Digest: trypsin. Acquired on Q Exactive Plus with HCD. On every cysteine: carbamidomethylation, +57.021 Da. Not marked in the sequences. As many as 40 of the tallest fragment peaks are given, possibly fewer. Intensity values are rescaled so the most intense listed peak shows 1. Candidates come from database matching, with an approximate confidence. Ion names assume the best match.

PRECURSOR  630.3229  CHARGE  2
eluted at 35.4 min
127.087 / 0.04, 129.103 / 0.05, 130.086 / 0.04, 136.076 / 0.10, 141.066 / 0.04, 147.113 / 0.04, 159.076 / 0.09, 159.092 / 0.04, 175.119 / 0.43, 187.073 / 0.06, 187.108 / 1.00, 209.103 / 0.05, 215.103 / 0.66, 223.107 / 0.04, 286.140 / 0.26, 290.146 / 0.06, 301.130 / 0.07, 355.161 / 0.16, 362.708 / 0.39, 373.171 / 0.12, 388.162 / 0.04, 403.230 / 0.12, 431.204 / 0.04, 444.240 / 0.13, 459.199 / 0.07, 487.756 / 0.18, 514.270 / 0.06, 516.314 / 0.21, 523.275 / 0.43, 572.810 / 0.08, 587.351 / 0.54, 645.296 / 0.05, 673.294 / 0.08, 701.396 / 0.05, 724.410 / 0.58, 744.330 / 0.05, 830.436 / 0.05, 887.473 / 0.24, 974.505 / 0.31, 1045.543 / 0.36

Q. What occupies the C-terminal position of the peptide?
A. That is arginine (R).

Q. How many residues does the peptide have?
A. Number of residues: 11.

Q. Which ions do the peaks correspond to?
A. 187.11 is a2, 215.10 is b2, 724.41 is y6, 587.35 is y5, 175.12 is y1, 523.28 is y9^2, 362.71 is y6^2, 1045.54 is y9, 974.51 is y8, 286.14 is b3, 887.47 is y7, 516.31 is y4, 487.76 is y8^2, 355.16 is b4-H2O, 444.24 is y7^2, 403.23 is y3, 373.17 is b4, 136.08 is imm. Y, 159.08 is internal-AS, 673.29 is b6, 572.81 is y10^2, 459.20 is internal-ASYH, 301.13 is internal-YH, 514.27 is y9-H2O^2, 290.15 is y2, 209.10 is internal-HA, 645.30 is a6, 744.33 is b7, 141.07 is internal-AS-H2O, 388.16 is internal-SYH

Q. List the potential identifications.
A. DVASYHALLDR (0.99)

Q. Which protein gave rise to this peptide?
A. Phakinin (BFSP2, Q28177), residues 401 to 411.

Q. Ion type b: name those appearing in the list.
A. b2, b3, b4, b6 and b7.

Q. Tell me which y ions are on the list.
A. y1, y2, y3, y4, y5, y6, y7, y8, y9 and y10.